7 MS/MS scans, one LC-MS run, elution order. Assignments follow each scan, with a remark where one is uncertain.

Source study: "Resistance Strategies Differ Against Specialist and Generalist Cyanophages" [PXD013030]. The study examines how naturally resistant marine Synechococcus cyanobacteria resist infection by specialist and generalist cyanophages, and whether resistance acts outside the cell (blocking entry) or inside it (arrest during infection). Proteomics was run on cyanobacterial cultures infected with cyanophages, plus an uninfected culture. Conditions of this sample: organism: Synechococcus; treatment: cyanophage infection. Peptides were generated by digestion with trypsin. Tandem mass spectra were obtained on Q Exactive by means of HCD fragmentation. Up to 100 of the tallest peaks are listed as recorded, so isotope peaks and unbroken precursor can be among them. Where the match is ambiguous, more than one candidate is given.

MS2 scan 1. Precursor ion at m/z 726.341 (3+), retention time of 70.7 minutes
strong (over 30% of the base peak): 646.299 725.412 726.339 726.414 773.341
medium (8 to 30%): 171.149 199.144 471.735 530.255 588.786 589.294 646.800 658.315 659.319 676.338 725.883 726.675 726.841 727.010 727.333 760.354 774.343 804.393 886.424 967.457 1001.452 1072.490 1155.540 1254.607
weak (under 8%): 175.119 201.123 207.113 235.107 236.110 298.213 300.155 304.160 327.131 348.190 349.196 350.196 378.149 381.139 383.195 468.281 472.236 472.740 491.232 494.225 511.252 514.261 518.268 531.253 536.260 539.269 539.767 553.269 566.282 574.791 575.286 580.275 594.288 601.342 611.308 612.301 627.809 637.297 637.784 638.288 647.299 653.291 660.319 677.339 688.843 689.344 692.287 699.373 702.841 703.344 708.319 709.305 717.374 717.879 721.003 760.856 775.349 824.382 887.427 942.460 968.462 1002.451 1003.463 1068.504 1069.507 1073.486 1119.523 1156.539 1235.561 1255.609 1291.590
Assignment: KGQAEK(+57.02)QDYADIDGAPEER
Probability: 35%
Other possibilities: K(+57.02)GQAEKQDYADIDGAPEER - 20%; (+57.02)-KGQAEKQDYADIDGAPEER - 10%; KGQAE(+57.02)KQDYADIDGAPEER - 5%
Observed mass: 2176.001 Da
Assignments for the leading candidate:
726.339: precursor(3+)
773.341: y7
646.299: b11(2+)
658.315: y6
726.675: precursor(3+) isotope
646.800: b11(2+) isotope
530.255: y4
1001.452: y9
727.010: precursor(3+) 2nd isotope
774.343: y7 isotope
886.424: y8
471.735: b8(2+)
1072.490: y10
760.354: b13(2+)
588.786: b10(2+)
659.319: y6 isotope
1002.451: y9 isotope
175.119: y1
702.841: b12(2+)
760.856: b13(2+) isotope
304.160: y2
553.269: b9(2+)
647.299: b11(2+) 2nd isotope
887.427: y8 isotope
703.344: b12(2+) isotope
235.107: int(YA)
472.236: b8(2+) isotope
1073.486: y10 isotope
207.113: int(YA-CO)
1235.561: y11
824.382: b15(2+)
638.288: b11-NH3(2+) isotope
1291.590: b11
660.319: y6 2nd isotope
775.349: y7 2nd isotope
942.460: b8
300.155: int(ADI)
637.784: b11-NH3(2+)
580.275: b10-NH3(2+)
637.297: b11-H2O(2+)
472.740: b8(2+) 2nd isotope
514.261: b5
699.373: b6

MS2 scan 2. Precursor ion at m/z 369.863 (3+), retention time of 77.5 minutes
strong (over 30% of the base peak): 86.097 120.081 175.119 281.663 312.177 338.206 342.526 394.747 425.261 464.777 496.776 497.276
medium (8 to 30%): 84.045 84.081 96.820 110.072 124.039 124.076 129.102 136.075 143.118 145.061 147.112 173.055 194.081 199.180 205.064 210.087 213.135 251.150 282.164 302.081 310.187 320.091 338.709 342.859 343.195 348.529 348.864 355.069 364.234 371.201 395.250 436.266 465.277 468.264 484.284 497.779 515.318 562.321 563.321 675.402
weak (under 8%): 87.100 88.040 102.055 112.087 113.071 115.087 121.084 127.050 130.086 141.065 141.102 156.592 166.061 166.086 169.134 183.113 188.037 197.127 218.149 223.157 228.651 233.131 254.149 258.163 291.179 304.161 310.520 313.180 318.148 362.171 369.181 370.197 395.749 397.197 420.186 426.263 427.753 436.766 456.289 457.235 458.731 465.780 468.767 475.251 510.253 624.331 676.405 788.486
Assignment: N(+0.98)GM(+15.99)LLHIHR
Probability: 99%
PTMs: deamidation on N1 and oxidation on M3; Theoretical neutral mass: 1106.5655 Da; Matched intensity: 63%; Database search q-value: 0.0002; Observed mass: 1106.567 Da; Stretches of unproven order: none
Assignments:
86.097: imm L/I
496.776: y8(2+)
281.663: y4(2+)
175.119: y1
312.177: y2
394.747: y6(2+)
464.777: y8-CH4SO(2+)
425.261: y3
497.276: y8(2+) isotope
338.206: y5(2+)
110.072: imm H
562.321: y4
145.061: a2
465.277: y8-CH4SO(2+) isotope
348.529: precursor-CH4SO(3+)
173.055: b2
675.402: y5
282.164: y4(2+) isotope
213.135: y3(2+)
395.250: y6(2+) isotope
468.264: y7(2+)
436.266: y7-CH4SO(2+)
302.081: b3-H2O
251.150: int(LH)
338.709: y5(2+) isotope
205.064: int(GM(+15.99))
497.779: y8(2+) 2nd isotope
364.234: int(LLH)
563.321: y4 isotope
348.864: precursor-CH4SO(3+) isotope
320.091: b3
318.148: int(GM(+15.99)L)
468.767: y7(2+) isotope
426.263: y3 isotope
313.180: y2 isotope
676.405: y5 isotope
788.486: y6
465.780: y8-CH4SO(2+) 2nd isotope
87.100: imm L/I isotope
88.040: a1
436.766: y7-CH4SO(2+) isotope
112.087: imm R-NH3
395.749: y6(2+) 2nd isotope
223.157: int(LH-CO)
156.592: y2(2+)

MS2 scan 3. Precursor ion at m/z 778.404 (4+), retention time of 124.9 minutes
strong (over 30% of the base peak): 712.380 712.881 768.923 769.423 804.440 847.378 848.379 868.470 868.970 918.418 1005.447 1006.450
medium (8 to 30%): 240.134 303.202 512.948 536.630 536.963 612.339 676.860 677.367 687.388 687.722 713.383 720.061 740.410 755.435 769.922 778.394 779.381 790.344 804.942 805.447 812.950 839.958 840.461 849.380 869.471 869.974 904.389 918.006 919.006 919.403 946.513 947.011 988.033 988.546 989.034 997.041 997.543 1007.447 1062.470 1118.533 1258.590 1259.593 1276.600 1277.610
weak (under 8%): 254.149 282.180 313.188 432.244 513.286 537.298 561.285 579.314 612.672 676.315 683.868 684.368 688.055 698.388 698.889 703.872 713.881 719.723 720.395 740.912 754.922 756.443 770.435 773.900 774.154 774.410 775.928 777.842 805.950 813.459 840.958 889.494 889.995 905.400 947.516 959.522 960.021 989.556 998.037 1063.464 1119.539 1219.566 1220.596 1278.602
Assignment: IK(+57.02)EQAKPIADSNAIAQVGTISAGNDEEVGK
Probability: 35%
Other possibilities: (+57.02)-IKEQAKPIADSNAIAQVGTISAGNDEEVGK - 20%; IKEQAK(+57.02)PIADSNAIAQVGTISAGNDEEVGK - 10%; IKE(+57.02)QAKPIADSNAIAQVGTISAGNDEEVGK - 5%
Observed mass: 3109.587 Da
Assignments for the leading candidate:
1005.447: y10
712.380: b13(2+)
847.378: y8
868.470: b16(2+)
868.970: b16(2+) isotope
712.881: b13(2+) isotope
1006.450: y10 isotope
768.923: b14(2+)
769.423: b14(2+) isotope
804.440: b15(2+)
848.379: y8 isotope
918.418: y9
869.471: b16(2+) 2nd isotope
804.942: b15(2+) isotope
988.033: b19-H2O(2+)
918.006: b17(2+)
1276.600: y13
769.922: b14(2+) 2nd isotope
713.383: b13(2+) 2nd isotope
536.630: b15(3+)
1277.610: y13 isotope
1118.533: y11
755.435: b6
1258.590: y13-H2O
805.447: b15(2+) 2nd isotope
1007.447: y10 2nd isotope
946.513: b18(2+)
997.041: b19(2+)
676.860: b12(2+)
612.339: b17(3+)
869.974: b16(2+) 3rd isotope
849.380: y8 2nd isotope
303.202: y3
536.963: b15(3+) isotope
997.543: b19(2+) isotope
947.011: b18(2+) isotope
512.948: b14(3+)
677.367: b12(2+) isotope
1259.593: y13-H2O isotope
1119.539: y11 isotope
1219.566: y12
432.244: y4
561.285: y5
947.516: b18(2+) 2nd isotope
998.037: b19(2+) 2nd isotope
513.286: b14(3+) isotope
773.900: precursor-H2O(4+)
713.881: b13(2+) 3rd isotope
703.872: b13-NH3(2+)
612.672: b17(3+) isotope
537.298: b15(3+) 2nd isotope
313.188: int(IAQ)
805.950: b15(2+) 3rd isotope
282.180: b2-NH3
774.154: precursor-NH3(4+)
756.443: b6 isotope
676.315: y6
774.410: precursor-NH3(4+) isotope
579.314: b16(3+)

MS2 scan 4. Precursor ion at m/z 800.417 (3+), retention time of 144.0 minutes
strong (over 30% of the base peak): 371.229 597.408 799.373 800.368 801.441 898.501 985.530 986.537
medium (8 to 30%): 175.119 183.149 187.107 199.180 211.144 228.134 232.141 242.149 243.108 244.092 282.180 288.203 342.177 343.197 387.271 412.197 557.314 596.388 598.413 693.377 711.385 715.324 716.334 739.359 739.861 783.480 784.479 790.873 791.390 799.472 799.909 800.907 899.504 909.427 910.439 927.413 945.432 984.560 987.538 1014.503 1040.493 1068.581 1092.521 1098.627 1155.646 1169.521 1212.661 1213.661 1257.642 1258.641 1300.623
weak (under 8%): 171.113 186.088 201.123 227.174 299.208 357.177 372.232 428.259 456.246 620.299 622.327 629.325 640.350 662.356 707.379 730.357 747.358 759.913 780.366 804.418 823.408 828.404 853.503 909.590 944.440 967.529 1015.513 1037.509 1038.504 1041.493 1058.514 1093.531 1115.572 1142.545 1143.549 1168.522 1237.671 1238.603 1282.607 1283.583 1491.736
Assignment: LQTATNNSGGIQGGISN(+0.98)GEPIVIR with an M+2 precursor
Probability: 90%
PTMs: deamidation on N17; Theoretical neutral mass: 2396.2296 Da; Matched intensity: 34%; Observed mass: 2398.229 Da (M+2 peak); Stretches of unproven order: L1-Q2, A4-N6, N7-G10, I11-Q12, G14-I15, N17-E19, P20-I21
Assignments:
985.530: y9
597.408: y5
986.537: y9 isotope
898.501: y8
1212.661: y12
175.119: y1
242.149: b2
899.504: y8 isotope
987.538: y9 2nd isotope
243.108: int(QGG)
598.413: y5 isotope
1213.661: y12 isotope
288.203: y2
1155.646: y11
387.271: y3
927.413: b10-NH3
228.134: int(GGI)
343.197: b3
1040.493: b11-NH3
629.325: b6
967.529: y9-H2O
944.440: b10
299.208: y5(2+)
1041.493: b11-NH3 isotope
1282.607: b14-NH3

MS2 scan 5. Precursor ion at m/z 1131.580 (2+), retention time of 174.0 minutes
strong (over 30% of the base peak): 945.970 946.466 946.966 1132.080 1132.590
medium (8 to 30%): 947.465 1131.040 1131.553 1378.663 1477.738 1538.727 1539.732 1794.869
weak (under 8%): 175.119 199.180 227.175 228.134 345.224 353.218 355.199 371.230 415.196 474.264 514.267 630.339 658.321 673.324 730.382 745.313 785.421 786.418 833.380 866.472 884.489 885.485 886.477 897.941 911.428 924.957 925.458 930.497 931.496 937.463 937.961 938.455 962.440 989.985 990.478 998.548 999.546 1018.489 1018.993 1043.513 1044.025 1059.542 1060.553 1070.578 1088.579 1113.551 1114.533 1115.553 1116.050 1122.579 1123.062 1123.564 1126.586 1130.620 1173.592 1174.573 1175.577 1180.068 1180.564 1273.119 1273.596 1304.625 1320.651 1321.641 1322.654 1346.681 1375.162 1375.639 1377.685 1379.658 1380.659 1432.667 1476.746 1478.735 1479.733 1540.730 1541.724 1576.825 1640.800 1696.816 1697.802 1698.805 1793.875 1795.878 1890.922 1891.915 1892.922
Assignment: LIGSPPGYVGFN(+0.98)EGGQLTEAVR
Probability: 90%
PTMs: deamidation on N12; Theoretical neutral mass: 2261.1328 Da; Matched intensity: 59%; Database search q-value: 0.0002; Observed mass: 2261.145 Da; Stretches of unproven order: G14-T18, A20-V21
Assignments:
946.466: y18(2+)
946.966: y18(2+) isotope
947.465: y18(2+) 2nd isotope
1378.663: y13
1794.869: y17
1477.738: y14
1379.658: y13 isotope
1795.878: y17 isotope
930.497: y9
1059.542: y10
1174.573: y11
175.119: y1
1123.062: precursor-NH3(2+)
1892.922: y18 isotope
1478.735: y14 isotope
1123.564: precursor-NH3(2+) isotope
1891.915: y18
884.489: b9
199.180: a2
785.421: b8
1122.579: precursor-H2O(2+)
1018.993: y20(2+) isotope
514.267: int(PPGYV)
227.175: b2
897.941: y17(2+)
1175.577: y11 isotope
1060.553: y10 isotope
1697.802: y16
989.985: y19(2+)
345.224: y3
1321.641: y12
371.230: b4
355.199: int(IGSP)
1698.805: y16 isotope
937.961: y18-H2O(2+) isotope
866.472: b9-H2O
937.463: y18-H2O(2+)
1640.800: y15
1018.489: y20(2+)
1322.654: y12 isotope
1088.579: b11
1304.625: y12-NH3
931.496: y9 isotope
1070.578: b11-H2O
885.485: b9 isotope
1380.659: y13 2nd isotope
353.218: b4-H2O
415.196: int(PPGY)
786.418: b8 isotope
1479.733: y14 2nd isotope
474.264: y4
938.455: y18-H2O(2+) 2nd isotope

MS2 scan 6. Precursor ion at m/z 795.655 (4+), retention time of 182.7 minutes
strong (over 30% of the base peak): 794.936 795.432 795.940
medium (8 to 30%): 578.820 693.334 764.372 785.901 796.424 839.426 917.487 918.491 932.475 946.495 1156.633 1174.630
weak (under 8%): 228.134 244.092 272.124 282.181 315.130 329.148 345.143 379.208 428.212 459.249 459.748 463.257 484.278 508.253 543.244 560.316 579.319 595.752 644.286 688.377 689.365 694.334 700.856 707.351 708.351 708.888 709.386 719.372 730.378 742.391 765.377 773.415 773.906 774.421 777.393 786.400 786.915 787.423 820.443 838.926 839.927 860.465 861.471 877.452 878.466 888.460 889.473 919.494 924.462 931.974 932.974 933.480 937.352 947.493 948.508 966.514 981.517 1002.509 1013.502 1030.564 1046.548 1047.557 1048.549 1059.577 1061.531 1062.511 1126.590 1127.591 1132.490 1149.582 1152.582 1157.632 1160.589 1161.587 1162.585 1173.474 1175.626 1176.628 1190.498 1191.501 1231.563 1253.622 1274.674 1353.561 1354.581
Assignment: VVGIDLGTTNSC(+57.02)VSVMEGGKPTVIANAEGFR with an M+1 precursor
Probability: 98%
PTMs: carbamidomethylation on C12; Theoretical neutral mass: 3177.5798 Da; Matched intensity: 26%; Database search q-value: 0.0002; Observed mass: 3178.591 Da (M+1 peak); Stretches of unproven order: V1-D5, L6-S11, G18-K20, P21-V23, N26-A27, G29-R31
Assignments:
1156.633: y11-H2O
578.820: y11-H2O(2+)
839.426: y16(2+) isotope
1174.630: y11
764.372: y7
932.475: y18(2+) isotope
693.334: y6
931.974: y18(2+)
1157.632: y11-H2O isotope
838.926: y16(2+)
1175.626: y11 isotope
773.415: y15(2+)
579.319: y11-H2O(2+) isotope
765.377: y7 isotope
508.253: y4
877.452: y8
932.974: y18(2+) 2nd isotope
315.130: int(NAE)
708.888: y14(2+)
839.927: y16(2+) 2nd isotope
888.460: y17(2+)
694.334: y6 isotope
709.386: y14(2+) isotope
933.480: y18(2+) 3rd isotope
1176.628: y11 2nd isotope
1059.577: y10-H2O
981.517: y19(2+)
379.208: y3
1061.531: y20(2+)
484.278: b5
244.092: int(EGG)

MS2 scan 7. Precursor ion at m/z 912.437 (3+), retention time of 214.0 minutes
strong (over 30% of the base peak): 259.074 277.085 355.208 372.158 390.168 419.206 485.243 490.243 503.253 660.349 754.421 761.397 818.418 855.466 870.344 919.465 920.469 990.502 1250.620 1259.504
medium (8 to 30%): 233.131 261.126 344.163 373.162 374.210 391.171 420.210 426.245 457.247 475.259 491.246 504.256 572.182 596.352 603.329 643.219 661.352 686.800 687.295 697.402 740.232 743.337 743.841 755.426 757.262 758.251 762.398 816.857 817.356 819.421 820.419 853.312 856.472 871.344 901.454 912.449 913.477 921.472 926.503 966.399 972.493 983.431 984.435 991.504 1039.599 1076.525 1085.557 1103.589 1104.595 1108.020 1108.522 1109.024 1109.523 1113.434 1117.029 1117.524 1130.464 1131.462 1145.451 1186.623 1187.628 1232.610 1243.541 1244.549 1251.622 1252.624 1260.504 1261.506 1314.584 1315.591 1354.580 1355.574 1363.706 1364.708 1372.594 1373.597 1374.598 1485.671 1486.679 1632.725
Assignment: EMLLPDDEDANIIM(+31.99)LATGTGIAPM(+15.99)R
Probability: 35%
Observed mass: 2734.289 Da
Assignments:
419.206: y3
490.243: y4
919.465: y9
818.418: y8
990.502: y10
660.349: y6
920.469: y9 isotope
855.466: y9-CH4SO
761.397: y7
754.421: y8-CH4SO
355.208: y3-CH4SO
819.421: y8 isotope
426.245: y4-CH4SO
991.504: y10 isotope
1103.589: y11
926.503: y10-CH4SO
596.352: y6-CH4SO
572.182: int(PDDED)
603.329: y5
856.472: y9-CH4SO isotope
491.246: y4 isotope
661.352: y6 isotope
420.210: y3 isotope
1104.595: y11 isotope
972.493: y10-H2O
697.402: y7-CH4SO
762.398: y7 isotope
820.419: y8 2nd isotope
921.472: y9 2nd isotope
901.454: y9-H2O
755.426: y8-CH4SO isotope
643.219: int(PDDEDA)
1632.725: b14